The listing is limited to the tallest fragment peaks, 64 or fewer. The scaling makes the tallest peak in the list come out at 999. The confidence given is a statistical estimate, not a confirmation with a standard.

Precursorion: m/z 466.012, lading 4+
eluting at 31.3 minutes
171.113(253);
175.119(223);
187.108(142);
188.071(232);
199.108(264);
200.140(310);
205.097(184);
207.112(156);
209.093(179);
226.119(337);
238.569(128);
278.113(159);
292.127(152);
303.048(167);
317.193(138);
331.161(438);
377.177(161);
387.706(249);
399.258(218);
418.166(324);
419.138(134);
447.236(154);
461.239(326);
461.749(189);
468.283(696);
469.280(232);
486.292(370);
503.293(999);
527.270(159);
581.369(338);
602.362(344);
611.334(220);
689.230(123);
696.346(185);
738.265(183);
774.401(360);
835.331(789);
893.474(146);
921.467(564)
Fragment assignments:
503.29 → y5
921.47 → b7
774.40 → b6
602.36 → y6
461.24 → b7++
387.71 → b6++
175.12 → y1
399.26 → int(IVSV)
461.75 → precursor-NH3++++
893.47 → a7
317.19 → y3
Peptide: FRHVAYFPQIVSVAAR [fairly confident]
Calculated mass: 1860.0159 Da; Matched intensity: 34%; Order not fixed by the main ion series: F1-Y6, P8-I10, S12-V13

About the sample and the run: Taxon: Mustela nigripes. The sample: material: semen (pooled by diet group); method: C18 nanoLC 60 min, Orbitrap Exploris 480, data-dependent acquisition. Cleavage enzyme: trypsin.